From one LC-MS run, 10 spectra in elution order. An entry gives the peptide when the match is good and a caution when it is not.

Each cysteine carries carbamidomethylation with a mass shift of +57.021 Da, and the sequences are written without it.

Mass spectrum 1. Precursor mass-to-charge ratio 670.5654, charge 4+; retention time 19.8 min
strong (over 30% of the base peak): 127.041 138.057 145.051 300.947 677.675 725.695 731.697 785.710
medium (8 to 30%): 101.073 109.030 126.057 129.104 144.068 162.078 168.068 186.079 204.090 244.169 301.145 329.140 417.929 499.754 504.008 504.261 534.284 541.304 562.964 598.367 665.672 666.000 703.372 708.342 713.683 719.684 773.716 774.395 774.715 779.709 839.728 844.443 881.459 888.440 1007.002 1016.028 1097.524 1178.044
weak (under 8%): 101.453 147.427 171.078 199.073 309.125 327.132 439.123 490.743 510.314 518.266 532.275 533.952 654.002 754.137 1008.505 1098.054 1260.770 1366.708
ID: no confident match
Precursor neutral mass: 2678.232 Da

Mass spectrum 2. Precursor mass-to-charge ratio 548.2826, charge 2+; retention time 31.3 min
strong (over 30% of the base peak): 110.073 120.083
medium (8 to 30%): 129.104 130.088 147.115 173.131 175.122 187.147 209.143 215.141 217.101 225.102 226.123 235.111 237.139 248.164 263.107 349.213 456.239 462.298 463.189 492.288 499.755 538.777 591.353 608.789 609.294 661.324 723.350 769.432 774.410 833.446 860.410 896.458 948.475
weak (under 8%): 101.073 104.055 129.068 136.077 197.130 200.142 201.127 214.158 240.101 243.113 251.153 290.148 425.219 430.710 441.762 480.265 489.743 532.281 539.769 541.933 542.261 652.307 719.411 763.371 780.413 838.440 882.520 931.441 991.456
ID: FDNQEITTK (confidence 0.85)
Share of listed intensity explained: 32%
Precursor neutral mass: 1094.551 Da
Assignments: [(147.115, "y1"), (248.164, "y2"), (349.213, "y3"), (462.298, "y4"), (719.411, "y6"), (833.446, "y7"), (948.475, "y8"), (263.107, "b2"), (129.104, "y1-H2O"), (130.088, "y1-NH3"), (235.111, "a2"), (539.769, "precursor-NH3++"), (101.073, "imm. Q"), (120.083, "imm. F")]

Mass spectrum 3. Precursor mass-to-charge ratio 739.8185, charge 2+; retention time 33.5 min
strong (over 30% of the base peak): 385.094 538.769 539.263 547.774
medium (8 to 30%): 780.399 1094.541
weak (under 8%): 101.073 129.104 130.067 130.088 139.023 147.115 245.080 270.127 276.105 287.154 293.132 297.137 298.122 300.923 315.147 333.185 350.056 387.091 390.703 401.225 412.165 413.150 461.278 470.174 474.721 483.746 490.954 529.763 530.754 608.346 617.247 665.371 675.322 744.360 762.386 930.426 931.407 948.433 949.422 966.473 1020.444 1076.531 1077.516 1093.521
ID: no confident match
Precursor neutral mass: 1477.622 Da

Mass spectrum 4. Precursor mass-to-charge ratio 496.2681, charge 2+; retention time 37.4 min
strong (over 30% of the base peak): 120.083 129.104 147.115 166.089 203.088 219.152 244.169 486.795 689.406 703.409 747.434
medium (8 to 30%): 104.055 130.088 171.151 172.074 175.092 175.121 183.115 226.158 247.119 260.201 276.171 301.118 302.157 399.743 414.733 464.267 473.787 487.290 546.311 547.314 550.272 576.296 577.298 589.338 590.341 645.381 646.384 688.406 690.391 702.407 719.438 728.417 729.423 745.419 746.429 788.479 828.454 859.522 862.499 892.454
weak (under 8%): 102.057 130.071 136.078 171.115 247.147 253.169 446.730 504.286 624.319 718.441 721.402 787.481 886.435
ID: VM[Oxidation]EENLLK (confidence 0.75)
Precursor neutral mass: 990.522 Da
Assignments: [(147.115, "y1"), (260.201, "y2"), (244.169, "y4++"), (745.419, "y6"), (892.454, "y7"), (446.730, "y7++"), (129.104, "y1-H2O"), (130.088, "y1-NH3"), (828.454, "y7-CH4SO"), (414.733, "y7-CH4SO++"), (183.115, "b2-CH4SO"), (464.267, "precursor-CH4SO++"), (102.057, "imm. E"), (104.055, "imm. M")]

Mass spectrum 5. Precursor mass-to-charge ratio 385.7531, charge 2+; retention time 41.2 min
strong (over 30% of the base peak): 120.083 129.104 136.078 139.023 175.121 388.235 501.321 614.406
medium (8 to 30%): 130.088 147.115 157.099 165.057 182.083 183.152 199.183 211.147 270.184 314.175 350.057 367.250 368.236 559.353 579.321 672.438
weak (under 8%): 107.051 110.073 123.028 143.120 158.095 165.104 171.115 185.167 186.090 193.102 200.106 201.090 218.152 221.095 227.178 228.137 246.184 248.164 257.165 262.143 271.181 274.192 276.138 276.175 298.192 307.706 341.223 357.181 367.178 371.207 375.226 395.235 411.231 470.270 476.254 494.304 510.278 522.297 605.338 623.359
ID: GVILNVR (confidence 0.80)
Precursor neutral mass: 769.492 Da
Assignments: [(175.121, "y1"), (274.192, "y2"), (388.235, "y3"), (501.321, "y4"), (614.406, "y5"), (307.706, "y5++"), (157.099, "b2"), (270.184, "b3"), (158.095, "y1-NH3"), (257.165, "y2-NH3"), (371.207, "y3-NH3"), (129.104, "a2"), (199.183, "internal-IL-CO"), (227.178, "internal-IL"), (228.137, "internal-LN"), (341.223, "internal-ILN")]

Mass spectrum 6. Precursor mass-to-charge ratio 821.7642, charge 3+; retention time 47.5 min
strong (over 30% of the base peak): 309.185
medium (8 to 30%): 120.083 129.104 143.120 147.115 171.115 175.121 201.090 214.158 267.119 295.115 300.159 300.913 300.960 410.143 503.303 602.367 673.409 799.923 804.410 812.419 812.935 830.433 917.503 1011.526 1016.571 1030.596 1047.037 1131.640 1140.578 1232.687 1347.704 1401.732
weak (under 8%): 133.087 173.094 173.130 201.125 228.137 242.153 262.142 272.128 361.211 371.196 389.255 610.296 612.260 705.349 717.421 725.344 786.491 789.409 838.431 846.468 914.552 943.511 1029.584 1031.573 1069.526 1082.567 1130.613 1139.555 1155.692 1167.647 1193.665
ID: VAEAATQENENIHLLPGDITAEK (confidence 0.90)
Share of listed intensity explained: 19%
Precursor neutral mass: 2462.271 Da
Assignments: [(147.115, "y1"), (830.433, "y8"), (943.511, "y9"), (1193.665, "y11"), (1011.526, "y18++"), (1047.037, "y19++"), (1082.567, "y20++"), (171.115, "b2"), (300.159, "b3"), (371.196, "b4"), (129.104, "y1-H2O"), (812.419, "y8-H2O"), (143.120, "a2")]
Likely interfering peptide: M[Oxidation]FDTTDQLAVNTIR, charge 2, m/z 820.91; its peaks: y1 175.121, b2 295.115, y3 389.255, b3 410.143, y4 503.303, y5 602.367, y6 673.409, y7 786.491, y8 914.552, y9 1029.584

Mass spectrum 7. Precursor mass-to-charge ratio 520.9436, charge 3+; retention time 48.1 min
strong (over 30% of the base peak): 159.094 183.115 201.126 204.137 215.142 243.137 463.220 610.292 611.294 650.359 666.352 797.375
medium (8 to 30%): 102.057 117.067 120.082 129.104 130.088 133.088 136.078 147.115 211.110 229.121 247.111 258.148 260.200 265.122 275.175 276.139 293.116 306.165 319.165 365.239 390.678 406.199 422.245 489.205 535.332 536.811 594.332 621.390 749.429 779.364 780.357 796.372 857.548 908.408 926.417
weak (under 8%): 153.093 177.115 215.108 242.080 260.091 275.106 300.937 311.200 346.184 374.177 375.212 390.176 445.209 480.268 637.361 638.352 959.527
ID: unknown
Precursor neutral mass: 1559.809 Da

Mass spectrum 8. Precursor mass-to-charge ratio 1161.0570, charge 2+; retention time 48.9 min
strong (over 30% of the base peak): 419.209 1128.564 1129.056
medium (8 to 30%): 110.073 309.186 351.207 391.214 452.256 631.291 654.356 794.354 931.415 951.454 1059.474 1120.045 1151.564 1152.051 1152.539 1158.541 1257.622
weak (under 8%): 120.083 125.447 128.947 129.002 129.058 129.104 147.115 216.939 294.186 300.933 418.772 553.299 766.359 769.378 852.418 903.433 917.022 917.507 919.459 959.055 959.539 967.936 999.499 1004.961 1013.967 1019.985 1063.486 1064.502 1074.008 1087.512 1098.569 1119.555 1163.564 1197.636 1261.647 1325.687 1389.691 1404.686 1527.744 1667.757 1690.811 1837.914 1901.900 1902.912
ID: none found
Precursor neutral mass: 2320.099 Da

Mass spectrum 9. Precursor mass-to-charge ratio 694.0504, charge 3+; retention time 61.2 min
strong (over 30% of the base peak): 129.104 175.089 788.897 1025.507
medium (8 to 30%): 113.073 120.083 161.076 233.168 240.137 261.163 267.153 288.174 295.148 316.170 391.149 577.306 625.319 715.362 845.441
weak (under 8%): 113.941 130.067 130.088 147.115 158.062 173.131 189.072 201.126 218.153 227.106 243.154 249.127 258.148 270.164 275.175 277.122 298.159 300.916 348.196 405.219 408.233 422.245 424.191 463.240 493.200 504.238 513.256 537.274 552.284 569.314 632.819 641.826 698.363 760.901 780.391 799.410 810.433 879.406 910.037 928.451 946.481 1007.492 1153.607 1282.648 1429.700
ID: TVFLVPSEESLIFWEKR (confidence 0.25)
Precursor neutral mass: 2079.129 Da
Assignments: [(760.901, "y12++"), (810.433, "y13++"), (201.126, "b2"), (348.196, "b3"), (173.131, "a2"), (120.083, "imm. F")]

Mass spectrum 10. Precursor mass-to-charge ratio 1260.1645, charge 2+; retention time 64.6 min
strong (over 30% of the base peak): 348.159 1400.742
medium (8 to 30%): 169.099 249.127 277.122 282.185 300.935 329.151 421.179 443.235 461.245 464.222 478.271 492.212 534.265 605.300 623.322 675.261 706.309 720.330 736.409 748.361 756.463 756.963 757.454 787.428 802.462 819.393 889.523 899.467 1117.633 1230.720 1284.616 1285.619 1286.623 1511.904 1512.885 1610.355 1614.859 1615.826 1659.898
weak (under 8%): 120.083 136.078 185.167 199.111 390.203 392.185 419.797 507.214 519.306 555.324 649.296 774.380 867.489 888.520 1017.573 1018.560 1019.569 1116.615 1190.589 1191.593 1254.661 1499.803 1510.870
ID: no confident match
Precursor neutral mass: 2518.314 Da

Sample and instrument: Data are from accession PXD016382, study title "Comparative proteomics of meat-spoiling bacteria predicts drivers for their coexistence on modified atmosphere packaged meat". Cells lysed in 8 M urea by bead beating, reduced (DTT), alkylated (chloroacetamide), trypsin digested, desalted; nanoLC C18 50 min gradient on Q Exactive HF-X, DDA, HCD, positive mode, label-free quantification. Recorded for this sample: material: bacterial cells; medium: meat simulation medium; time: exponential growth phase. Digestion: trypsin. The mass spectrometer used was Q Exactive HF-X, with HCD as the fragmentation method.